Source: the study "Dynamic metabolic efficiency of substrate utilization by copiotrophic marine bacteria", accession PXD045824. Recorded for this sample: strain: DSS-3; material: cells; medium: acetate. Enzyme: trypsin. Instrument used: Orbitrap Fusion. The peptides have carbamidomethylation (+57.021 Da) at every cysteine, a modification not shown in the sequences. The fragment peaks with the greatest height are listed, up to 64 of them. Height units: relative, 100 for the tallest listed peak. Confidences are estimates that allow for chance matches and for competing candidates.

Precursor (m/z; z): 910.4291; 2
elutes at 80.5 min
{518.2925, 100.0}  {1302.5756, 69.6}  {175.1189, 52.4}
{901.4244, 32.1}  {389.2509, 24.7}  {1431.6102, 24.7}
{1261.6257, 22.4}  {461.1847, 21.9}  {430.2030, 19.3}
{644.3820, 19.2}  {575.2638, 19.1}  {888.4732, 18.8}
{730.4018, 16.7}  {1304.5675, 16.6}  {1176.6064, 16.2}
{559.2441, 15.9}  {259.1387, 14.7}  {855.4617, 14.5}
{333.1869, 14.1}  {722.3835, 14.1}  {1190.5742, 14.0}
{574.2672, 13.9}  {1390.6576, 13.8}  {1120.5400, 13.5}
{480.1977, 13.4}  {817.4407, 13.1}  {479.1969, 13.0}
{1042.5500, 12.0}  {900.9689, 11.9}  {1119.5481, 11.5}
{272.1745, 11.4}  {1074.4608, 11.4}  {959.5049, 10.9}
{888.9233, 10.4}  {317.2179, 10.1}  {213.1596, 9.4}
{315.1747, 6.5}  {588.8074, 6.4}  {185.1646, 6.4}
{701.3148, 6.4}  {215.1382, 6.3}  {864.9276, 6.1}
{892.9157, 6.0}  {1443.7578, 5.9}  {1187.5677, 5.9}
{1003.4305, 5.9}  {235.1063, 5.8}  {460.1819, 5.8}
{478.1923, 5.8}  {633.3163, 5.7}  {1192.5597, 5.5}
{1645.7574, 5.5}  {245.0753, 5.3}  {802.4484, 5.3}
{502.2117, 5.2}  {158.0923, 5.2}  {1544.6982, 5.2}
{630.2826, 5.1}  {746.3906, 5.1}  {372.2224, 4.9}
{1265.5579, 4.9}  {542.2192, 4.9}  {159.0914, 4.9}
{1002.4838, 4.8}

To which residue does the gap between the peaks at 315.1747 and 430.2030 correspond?
The gap amounts to 115.0283; the matching residue is aspartate (D) at residue mass 115.0269.

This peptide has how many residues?
Its length is 17 residues.

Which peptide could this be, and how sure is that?
ASRDEAACAAALDELTR 99%

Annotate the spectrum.
158.0923 → y(1)-NH3
175.1189 → y(1)
215.1382 → int(LT)
245.0753 → int(DE)
259.1387 → y(2)-NH3
315.1747 → b(3)
372.2224 → y(3)-NH3
389.2509 → y(3)
430.2030 → b(4)
502.2117 → b(10)++
518.2925 → y(4)
542.2192 → b(5)-NH3
559.2441 → b(5)
630.2826 → b(6)
633.3163 → y(5)
701.3148 → b(7)
746.3906 → y(6)
817.4407 → y(7)
888.4732 → y(8)
901.4244 → prec-H2O++
959.5049 → y(9)
1003.4305 → b(10)
1074.4608 → b(11)
1119.5481 → y(10)
1187.5677 → b(12)
1190.5742 → y(11)
1261.6257 → y(12)
1302.5756 → b(13)
1390.6576 → y(13)
1431.6102 → b(14)
1544.6982 → b(15)
1645.7574 → b(16)

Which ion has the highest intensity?
That's y(4) at m/z 518.2925, in other words the last 4 residues (ELTR), charge 1+.

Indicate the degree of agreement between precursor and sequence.
The expected m/z is 910.4338, making the error -5.2 ppm.

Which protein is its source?
Methylmalonyl-CoA mutase (SPO1105, Q5LUE9, Ruegeria pomeroyi), residues 488 to 504.

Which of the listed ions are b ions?
b3, b4, b5, b6, b7, b10, b11, b12, b13, b14, b15 and b16.